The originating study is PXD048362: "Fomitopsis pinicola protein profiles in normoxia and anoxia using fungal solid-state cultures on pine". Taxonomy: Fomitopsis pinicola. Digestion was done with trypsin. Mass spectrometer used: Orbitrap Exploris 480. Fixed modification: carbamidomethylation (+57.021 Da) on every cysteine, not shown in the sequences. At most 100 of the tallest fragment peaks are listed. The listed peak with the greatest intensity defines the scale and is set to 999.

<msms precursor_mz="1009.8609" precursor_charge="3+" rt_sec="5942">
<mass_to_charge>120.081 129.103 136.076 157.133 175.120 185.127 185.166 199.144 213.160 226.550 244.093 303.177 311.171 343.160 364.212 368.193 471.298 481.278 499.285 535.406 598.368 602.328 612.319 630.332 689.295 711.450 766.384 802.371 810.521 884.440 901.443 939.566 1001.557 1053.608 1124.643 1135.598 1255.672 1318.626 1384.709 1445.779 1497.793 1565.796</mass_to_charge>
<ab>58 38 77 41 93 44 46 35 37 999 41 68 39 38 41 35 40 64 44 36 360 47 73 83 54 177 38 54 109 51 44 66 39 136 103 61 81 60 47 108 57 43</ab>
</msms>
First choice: GSLAGLMPYGDANAIVLEMANEVLPVVQR
Posterior probability: 99%
Next best: none close
Mods: none
Chemical formula: C133H219N35O41S2
Calculated mass: 3026.5569 Da
Precursor mass error: +1.3 ppm
Matched intensity: 54%
Bonds covered: 14 of 28
Observed mass: 3026.561 Da
Residues whose order the peaks leave open: G1-L6, P8-A14, I15-V16, P25-V27
Assigned peaks: y1 (175.120) | y2 (303.177) | y5 (598.368) | y6 (711.450) | y7 (810.521) | y8 (939.566) | y9 (1053.608) | y10 (1124.643) | y11 (1255.672) | y12 (1384.709) | y13 (1497.793) | b6 (499.285) | b7 (630.332) | b14 (1318.626) | b4-18 (311.171) | b5-18 (368.193) | b6-18 (481.278) | b7-18 (612.319) | internal LA-28 (157.133) | internal LA (185.127) | internal IV-28 (185.166) | internal VV (199.144) | internal IV (213.160) | internal NE (244.093) | internal NEV (343.160) | imm(Y) (136.076)